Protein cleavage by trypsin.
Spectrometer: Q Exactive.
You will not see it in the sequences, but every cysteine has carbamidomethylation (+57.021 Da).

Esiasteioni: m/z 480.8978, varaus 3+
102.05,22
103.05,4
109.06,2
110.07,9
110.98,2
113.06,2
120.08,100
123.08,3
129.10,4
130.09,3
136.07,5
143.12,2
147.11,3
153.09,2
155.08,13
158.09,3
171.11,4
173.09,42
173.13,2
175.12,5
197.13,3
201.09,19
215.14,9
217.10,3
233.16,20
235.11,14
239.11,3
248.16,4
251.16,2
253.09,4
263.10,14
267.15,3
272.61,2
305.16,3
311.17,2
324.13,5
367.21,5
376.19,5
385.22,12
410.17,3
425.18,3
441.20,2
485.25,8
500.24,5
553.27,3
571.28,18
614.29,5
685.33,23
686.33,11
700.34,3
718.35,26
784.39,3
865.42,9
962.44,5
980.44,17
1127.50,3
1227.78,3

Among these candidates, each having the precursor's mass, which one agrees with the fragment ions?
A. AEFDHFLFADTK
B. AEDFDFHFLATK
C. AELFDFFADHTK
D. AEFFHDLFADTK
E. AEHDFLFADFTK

Pick C, AELFDFFADHTK.

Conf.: 99%
Fragment assignments: 147.11 [y1+], 248.16 [y2+], 385.22 [y3+], 500.24 [y4+], 571.28 [y5+], 718.35 [y6+], 865.42 [y7+], 980.44 [y8+], 1127.50 [y9+], 685.33 [y11++], 201.09 [b2+], 129.10 [y1-H2O+], 130.09 [y1-NH3+], 367.21 [y3-H2O+], 553.27 [y5-H2O+], 700.34 [y6-H2O+], 962.44 [y8-H2O+], 173.09 [a2+], 235.11 [FD-CO internal], 239.11 [HT internal], 253.09 [DH internal], 263.10 [FD internal], 324.13 [ADH internal], 376.19 [LFD internal], 410.17 [FDF internal], 425.18 [ADHT internal], 102.05 [immonium E], 110.07 [immonium H], 120.08 [immonium F]